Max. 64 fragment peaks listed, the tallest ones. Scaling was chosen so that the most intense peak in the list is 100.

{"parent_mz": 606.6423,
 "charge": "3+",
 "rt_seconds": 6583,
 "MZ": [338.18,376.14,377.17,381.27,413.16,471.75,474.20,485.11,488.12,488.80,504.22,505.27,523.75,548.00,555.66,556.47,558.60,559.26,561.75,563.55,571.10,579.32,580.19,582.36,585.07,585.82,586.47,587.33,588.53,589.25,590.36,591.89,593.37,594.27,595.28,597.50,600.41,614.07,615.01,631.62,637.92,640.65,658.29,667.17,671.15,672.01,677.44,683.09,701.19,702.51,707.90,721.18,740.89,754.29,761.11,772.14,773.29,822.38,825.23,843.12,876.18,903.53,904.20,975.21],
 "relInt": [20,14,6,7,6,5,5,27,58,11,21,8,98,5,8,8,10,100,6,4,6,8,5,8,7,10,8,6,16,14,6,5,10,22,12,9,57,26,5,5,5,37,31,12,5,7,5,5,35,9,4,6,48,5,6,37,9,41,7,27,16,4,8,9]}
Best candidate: (tmt)-MVIGMDVAASEFYR 99%
Molecular formula: C78[13C]4H129N18[15N]O23S2 | Intensity explained: 64% | Bond coverage: 9 of 13 | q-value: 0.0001 | Taxon: Mus musculus
Annotated peaks:
338.18  y(2)
471.75  y(8)(2+)
485.11  y(3)
488.12  b(7)(2+)
523.75  b(8)(2+)
559.26  b(9)(2+)
600.41  parent-H2O(3+)
614.07  y(4)
615.01  y(4) M+1
658.29  b(11)-H2O(2+)
667.17  b(11)(2+)
683.09  y(5)-H2O
701.19  y(5)
740.89  b(12)(2+)
761.11  b(5)
772.14  y(6)
773.29  y(6) M+1
822.38  b(13)(2+)
843.12  y(7)
876.18  b(6)
975.21  b(7)

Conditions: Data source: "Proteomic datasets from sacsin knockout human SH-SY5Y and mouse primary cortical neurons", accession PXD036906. The sample material stems from Mus musculus. The protease here was trypsin. Fragmentation was done with CID. Low-resolution MS/MS; allow 0.5 m/z on fragment masses.